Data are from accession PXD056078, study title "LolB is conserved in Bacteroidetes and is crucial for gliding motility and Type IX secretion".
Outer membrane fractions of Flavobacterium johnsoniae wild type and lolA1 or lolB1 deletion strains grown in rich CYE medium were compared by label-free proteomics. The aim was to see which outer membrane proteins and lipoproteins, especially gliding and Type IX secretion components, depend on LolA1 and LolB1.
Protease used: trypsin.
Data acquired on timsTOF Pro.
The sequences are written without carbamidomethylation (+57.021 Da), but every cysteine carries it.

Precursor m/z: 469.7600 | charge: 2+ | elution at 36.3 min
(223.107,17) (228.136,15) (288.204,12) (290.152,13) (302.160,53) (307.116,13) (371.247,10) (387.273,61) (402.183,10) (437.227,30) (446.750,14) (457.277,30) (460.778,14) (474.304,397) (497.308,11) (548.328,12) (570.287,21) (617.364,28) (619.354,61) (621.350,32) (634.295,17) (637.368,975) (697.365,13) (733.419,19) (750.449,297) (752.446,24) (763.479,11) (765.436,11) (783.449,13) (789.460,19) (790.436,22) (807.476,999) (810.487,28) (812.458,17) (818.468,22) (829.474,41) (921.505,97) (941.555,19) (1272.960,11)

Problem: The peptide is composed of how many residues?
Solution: A total of 8 residues.

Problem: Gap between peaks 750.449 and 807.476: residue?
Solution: The gap amounts to 57.027; the matching residue is glycine (G) at residue mass 57.021.

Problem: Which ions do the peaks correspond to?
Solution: {"y2 +IR": 288.204, "y3 +V": 387.273, "y4 +S": 474.304, "y5 +Y": 637.368, "y6 +L": 750.449, "y7 +G": 807.476, "y4-17": 457.277, "y5-18": 619.354, "y6-17": 733.419, "y7-18": 789.460}

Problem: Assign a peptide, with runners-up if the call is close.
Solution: MGLYSVIR, 0.99

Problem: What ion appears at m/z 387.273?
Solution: m/z 387.273 is identified as y3, representing the last 3 residues (VIR), charge 1+.

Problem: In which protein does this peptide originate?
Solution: NADH dehydrogenase subunit M (SAMN05444388_101716, A0A1M5H613), residues 246 to 253 (shared; other genes: 1).

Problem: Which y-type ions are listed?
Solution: y2, y3, y4, y5, y6 and y7.